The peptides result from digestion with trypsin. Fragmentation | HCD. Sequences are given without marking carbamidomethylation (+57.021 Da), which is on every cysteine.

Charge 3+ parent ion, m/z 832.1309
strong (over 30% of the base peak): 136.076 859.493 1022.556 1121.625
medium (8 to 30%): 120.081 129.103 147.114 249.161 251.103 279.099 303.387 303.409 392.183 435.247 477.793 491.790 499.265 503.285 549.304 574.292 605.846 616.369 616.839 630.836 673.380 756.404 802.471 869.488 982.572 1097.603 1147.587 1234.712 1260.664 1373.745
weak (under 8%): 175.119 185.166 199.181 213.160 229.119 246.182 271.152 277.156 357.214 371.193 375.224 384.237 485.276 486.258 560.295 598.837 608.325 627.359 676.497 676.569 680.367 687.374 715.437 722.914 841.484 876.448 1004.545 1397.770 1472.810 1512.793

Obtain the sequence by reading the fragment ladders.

The neutral mass is 2493.371 Da for the 3+ precursor at m/z 832.1309.

y ions in order from the C-terminus, measured from water plus a proton (19.018):
y1 147.114: +128.096 = K
y2 246.182: +99.068 = V
y3 375.224: +129.042 = E
y4 503.285: +128.061 = Q
y5 616.369: +113.084 = L/I
y6 715.437: +99.068 = V
y7 802.471: +87.034 = S
y8 859.493: +57.022 = G
y9 1022.556: +163.063 = Y
y10 1121.625: +99.069 = V
y11 1234.712: +113.087 = L/I
y12 1397.770: +163.058 = Y
y13 1512.793: +115.023 = D
MH+ minus the last y ion: 981.59 = unidentified residues

The b series goes from the N-terminus, and its starting value is a proton (1.007):
b2 271.152: +270.145 = possibly N + R (order not shown)
b3 384.237: +113.085 = L/I
b4 499.265: +115.028 = D
b5 627.359: +128.094 = K
b6 756.404: +129.045 = E
b7 869.488: +113.084 = L/I
b8 982.572: +113.084 = L/I
b9 1097.603: +115.031 = D
b10 1260.664: +163.061 = Y
b11 1373.745: +113.081 = L/I
b12 1472.810: +99.065 = V

What the steps support is [gap 270.145]LDKELLDYLVYGSVLQEVK; they leave the rest open. Leu and Ile weigh the same, so both are written L.

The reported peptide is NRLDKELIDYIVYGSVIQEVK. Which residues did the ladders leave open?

270.145 = NR (calculated 270.144)
The peptide's calculated mass is 2493.348 Da.

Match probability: 99%
Peak identities:
y1: 147.114
y2: 246.182
y3: 375.224
y4: 503.285
y5: 616.369
y6: 715.437
y7: 802.471
y8: 859.493
y9: 1022.556
y10: 1121.625
y11: 1234.712
y12: 1397.770
y13: 1512.793
b2: 271.152
b3: 384.237
b4: 499.265
b5: 627.359
b6: 756.404
b7: 869.488
b7^2: 435.247
b8: 982.572
b8^2: 491.790
b9: 1097.603
b9^2: 549.304
b10: 1260.664
b10^2: 630.836
b11: 1373.745
b11^2: 687.374
b12: 1472.810
y1-H2O: 129.103
y3-H2O: 357.214
y4-H2O: 485.276
y4-NH3: 486.258
y8-H2O: 841.484
y9-H2O: 1004.545
internal IV-CO: 185.166
internal IV: 213.160
internal LD: 229.119
internal YI-CO: 249.161
internal DY-CO: 251.103
internal YI: 277.156
internal DY: 279.099
internal IQE: 371.193
internal IDY: 392.183
Y immonium: 136.076